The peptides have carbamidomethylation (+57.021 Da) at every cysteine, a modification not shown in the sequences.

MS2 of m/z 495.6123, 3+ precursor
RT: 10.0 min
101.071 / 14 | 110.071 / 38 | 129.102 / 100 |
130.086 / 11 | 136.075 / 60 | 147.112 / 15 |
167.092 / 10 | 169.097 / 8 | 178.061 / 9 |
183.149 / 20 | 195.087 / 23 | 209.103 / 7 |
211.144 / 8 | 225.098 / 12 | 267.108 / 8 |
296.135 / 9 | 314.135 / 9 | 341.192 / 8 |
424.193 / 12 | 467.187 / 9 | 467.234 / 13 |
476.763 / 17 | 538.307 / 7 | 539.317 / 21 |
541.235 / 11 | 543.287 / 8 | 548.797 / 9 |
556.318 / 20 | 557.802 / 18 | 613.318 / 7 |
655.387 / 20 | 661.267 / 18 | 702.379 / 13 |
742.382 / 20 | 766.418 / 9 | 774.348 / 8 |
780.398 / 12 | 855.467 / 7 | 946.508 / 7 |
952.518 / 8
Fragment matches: y1 147.112 | y3 341.192 | y5 556.318 | y6 655.387 | y8 946.508 | y10++ 557.802 | b5 539.317 | b6 702.379 | y1-H2O 129.102 | y1-NH3 130.086 | y5-H2O 538.307 | y7-NH3 766.418 | y10-H2O++ 548.797 | y11-H2O++ 613.318 | int. GH-CO 167.092 | int. PA 169.097 | int. GH 195.087 | immonium Q 101.071 | immonium H 110.071 | immonium Y 136.075
Peptide call: KLEPAYQVSKGHK
How sure: almost certain, 99%
Other contenders: nothing close
Error: +0.2 ppm
Explained intensity: 65%
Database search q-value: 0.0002
Protein: Myosin-binding protein C, cardiac-type (MYBPC3, Q14896)

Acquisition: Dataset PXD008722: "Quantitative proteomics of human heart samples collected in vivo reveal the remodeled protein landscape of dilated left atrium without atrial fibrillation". The origin of the sample is Homo sapiens. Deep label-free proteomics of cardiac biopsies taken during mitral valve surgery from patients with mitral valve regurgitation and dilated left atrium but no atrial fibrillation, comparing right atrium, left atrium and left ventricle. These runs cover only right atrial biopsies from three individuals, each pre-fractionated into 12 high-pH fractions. Experimental condition: material: right atrium biopsy; clinical group: mitral valve regurgitation; fraction: 12. Proteolysis was carried out with trypsin. Fragmentation: HCD; instrument: Q Exactive.